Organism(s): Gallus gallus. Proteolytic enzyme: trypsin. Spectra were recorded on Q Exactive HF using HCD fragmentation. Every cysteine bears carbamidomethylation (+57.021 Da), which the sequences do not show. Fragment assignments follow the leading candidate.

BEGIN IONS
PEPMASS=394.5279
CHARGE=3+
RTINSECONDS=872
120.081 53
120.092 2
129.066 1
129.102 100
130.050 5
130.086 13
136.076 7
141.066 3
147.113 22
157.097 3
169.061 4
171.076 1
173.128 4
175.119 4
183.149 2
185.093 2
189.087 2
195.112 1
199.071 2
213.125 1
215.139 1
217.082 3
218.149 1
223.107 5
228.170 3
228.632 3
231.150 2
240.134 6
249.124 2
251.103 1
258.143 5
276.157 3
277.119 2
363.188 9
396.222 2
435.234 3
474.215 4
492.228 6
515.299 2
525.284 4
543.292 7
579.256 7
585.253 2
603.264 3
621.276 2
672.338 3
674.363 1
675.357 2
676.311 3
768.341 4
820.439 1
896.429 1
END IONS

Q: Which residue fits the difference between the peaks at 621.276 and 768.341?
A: For a gap of 147.065, the match is phenylalanine (F), with residue mass 147.068.

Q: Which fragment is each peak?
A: 120.081 (F immonium), 129.102 (y1-H2O), 130.086 (y1-NH3), 147.113 (y1), 157.097 (int. GV), 169.061 (b2-H2O), 189.087 (int. ES-CO), 199.071 (int. ES-H2O), 217.082 (int. ES), 228.170 (int. VK), 249.124 (int. FE-CO), 258.143 (a3), 276.157 (y2), 277.119 (int. FE), 363.188 (y3), 396.222 (b4-H2O), 474.215 (y4-H2O), 492.228 (y4), 543.292 (b5-H2O), 603.264 (y5-H2O), 621.276 (y5), 672.338 (b6-H2O), 768.341 (y6), 896.429 (y7)

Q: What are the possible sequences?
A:
1. EGVKFEESEK [99%]

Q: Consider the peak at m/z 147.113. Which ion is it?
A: Peak m/z 147.113 -> y1: the last residue (K), charge 1+.